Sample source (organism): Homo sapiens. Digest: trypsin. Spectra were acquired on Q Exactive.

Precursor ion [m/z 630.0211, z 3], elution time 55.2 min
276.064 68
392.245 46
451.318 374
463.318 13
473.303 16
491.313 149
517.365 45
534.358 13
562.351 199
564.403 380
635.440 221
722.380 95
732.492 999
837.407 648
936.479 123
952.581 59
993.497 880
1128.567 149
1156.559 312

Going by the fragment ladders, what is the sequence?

The precursor m/z of 630.0211 at charge 3+ translates to a neutral mass of 1887.041 Da.

y ions, from the C-terminus, starting at water plus a proton (19.018):
y1 451.318: +432.300 = K(+304.21)
y2 564.403: +113.085 = L/I
y3 635.440: +71.037 = A
y4 732.492: +97.052 = P
y6 952.581: +220.089 = possibly G + Y
How far from the last y ion to MH+? 935.47 = a gap of unknown composition

For the b series, read from the N-terminus and start from a proton (1.007):
b1 392.245: +391.238 = S with the terminal +304.21
b2 491.313: +99.068 = V
b3 562.351: +71.038 = A
b4 722.380: +160.029 = C(+57.02)
b5 837.407: +115.027 = D
b6 936.479: +99.072 = V
b7 993.497: +57.018 = G
b8 1156.559: +163.062 = Y

Answer: the peptide is (+304.21)-SVAC(+57.02)DVGYPALK(+304.21), with calculated mass 1887.042 Da. These steps cannot tell L from I.

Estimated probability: 99%
Interpreted peaks:
276.064 internal-C(+57.02)D
392.245 b1
451.318 y1
463.318 a2
473.303 b2-H2O
491.313 b2
534.358 a3
562.351 b3
564.403 y2
635.440 y3
722.380 b4
732.492 y4
837.407 b5
936.479 b6
952.581 y6
993.497 b7
1128.567 a8
1156.559 b8